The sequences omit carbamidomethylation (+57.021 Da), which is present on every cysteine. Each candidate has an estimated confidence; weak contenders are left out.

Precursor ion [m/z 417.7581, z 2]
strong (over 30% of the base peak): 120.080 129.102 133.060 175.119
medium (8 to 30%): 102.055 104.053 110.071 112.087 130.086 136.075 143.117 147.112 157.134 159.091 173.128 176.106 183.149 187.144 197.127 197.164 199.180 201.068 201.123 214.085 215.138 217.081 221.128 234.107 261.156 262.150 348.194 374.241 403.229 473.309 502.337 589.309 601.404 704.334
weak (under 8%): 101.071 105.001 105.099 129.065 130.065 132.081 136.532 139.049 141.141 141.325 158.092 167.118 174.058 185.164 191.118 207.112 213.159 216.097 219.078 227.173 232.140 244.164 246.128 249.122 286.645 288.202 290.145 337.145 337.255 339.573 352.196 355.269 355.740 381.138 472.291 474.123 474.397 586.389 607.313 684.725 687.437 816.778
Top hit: FLTVLNK
Reliability: favoured
Observed mass: 833.502 Da
Peak assignments:
* 147.112 = y1
* 374.241 = y3
* 473.309 = y4
* 687.437 = y6
* 261.156 = b2
* 129.102 = y1-H2O
* 130.086 = y1-NH3
* 120.080 = imm F

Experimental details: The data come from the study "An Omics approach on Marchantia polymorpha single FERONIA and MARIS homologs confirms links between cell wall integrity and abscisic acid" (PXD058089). The origin of the sample is Marchantia polymorpha. Thalli with rhizoids ground, urea/DTT extraction, chloroform-methanol precipitation, trypsin digest; pooled library SCX StageTip fractionation; EASY-nLC 1200 C18 nanoLC, Q Exactive Plus, data-dependent Top15 HCD. Sample conditions: run type: fraction series; material: thallus with rhizoids; pooled conditions: Tak-1, Tak-2, Mpfer-1, Mpmri-1; extract: strong cation exchange fractionation; fraction: SCX fraction 8. The proteins were cleaved with trypsin. Measured on Q Exactive Plus (HCD).